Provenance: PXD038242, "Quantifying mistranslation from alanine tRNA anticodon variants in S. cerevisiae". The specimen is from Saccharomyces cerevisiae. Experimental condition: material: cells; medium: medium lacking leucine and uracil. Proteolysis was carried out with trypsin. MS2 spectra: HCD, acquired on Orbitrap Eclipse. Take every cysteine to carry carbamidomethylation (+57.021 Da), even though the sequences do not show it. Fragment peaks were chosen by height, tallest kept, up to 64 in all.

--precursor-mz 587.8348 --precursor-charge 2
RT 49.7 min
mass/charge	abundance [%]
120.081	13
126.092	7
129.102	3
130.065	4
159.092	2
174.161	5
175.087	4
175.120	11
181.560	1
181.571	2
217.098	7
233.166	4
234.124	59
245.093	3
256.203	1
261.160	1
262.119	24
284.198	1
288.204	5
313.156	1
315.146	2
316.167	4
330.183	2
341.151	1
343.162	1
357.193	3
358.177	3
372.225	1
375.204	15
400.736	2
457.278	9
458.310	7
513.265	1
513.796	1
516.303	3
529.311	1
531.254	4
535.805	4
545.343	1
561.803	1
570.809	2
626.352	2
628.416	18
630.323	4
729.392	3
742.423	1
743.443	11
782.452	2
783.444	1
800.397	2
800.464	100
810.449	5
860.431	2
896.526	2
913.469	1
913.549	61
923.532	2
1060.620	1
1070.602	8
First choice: NFLGDK(ac)K(ac)IR
Probability: 0.90
Modifications: acetylation on K6 and acetylation on K7 | Formula: C53H87N15O15 | Mass error: +3.8 ppm | Share of listed intensity explained: 81% | Bonds covered: 8 of 8 | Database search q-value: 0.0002 | Measured neutral mass: 1173.655 Da | Order not fixed by the main ion series: none
Fragment annotation: [(120.081, "immonium F"), (126.092, "immonium K(ac)-NH3"), (175.120, "y1"), (233.166, "internal FL-CO"), (234.124, "a2"), (245.093, "b2-NH3"), (256.203, "internal K(ac)I-CO"), (261.160, "internal FL"), (262.119, "b2"), (284.198, "internal K(ac)I"), (288.204, "y2"), (343.162, "internal GDK(ac)"), (357.193, "b3-H2O"), (358.177, "b3-NH3"), (372.225, "y5(2+)"), (375.204, "b3"), (400.736, "y6(2+)"), (457.278, "y7(2+)"), (458.310, "y3"), (513.265, "internal GDK(ac)K(ac)"), (628.416, "y4"), (743.443, "y5"), (782.452, "y6-H2O"), (783.444, "y6-NH3"), (800.464, "y6"), (896.526, "y7-NH3"), (913.549, "y7"), (1060.620, "y8")]